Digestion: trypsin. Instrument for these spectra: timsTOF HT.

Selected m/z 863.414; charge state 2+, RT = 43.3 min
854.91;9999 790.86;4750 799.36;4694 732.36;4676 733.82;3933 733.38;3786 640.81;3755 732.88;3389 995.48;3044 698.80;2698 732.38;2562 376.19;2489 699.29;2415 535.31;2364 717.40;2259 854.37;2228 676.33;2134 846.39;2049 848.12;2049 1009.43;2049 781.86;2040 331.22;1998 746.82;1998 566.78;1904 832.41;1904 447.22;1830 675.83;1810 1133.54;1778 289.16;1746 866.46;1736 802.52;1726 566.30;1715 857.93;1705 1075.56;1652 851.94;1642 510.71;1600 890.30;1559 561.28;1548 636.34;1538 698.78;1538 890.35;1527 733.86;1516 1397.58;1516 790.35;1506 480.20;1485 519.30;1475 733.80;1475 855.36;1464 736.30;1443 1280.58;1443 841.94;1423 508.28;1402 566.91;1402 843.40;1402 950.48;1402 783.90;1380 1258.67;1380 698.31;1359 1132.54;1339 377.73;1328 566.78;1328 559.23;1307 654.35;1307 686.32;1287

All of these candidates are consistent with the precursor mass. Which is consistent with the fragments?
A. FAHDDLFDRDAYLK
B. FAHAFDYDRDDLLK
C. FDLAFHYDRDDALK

Answer: C
b and y ions with a match: 3 for A, 2 for B and 15 for C.

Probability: 99%
Ions assigned:
376.19	b3
447.22	b4
561.28	y5
566.78	y9(2+)
675.83	y11(2+)
676.33	y11(2+) 13C
698.31	b11(2+)
717.40	y6
732.36	y12(2+)
733.82	b12(2+)
781.86	b13-NH3(2+)
790.35	b13(2+)
832.41	y7
854.91	precursor-NH3(2+)
995.48	y8
1009.43	b8
1132.54	y9
1133.54	y9 13C
1280.58	b10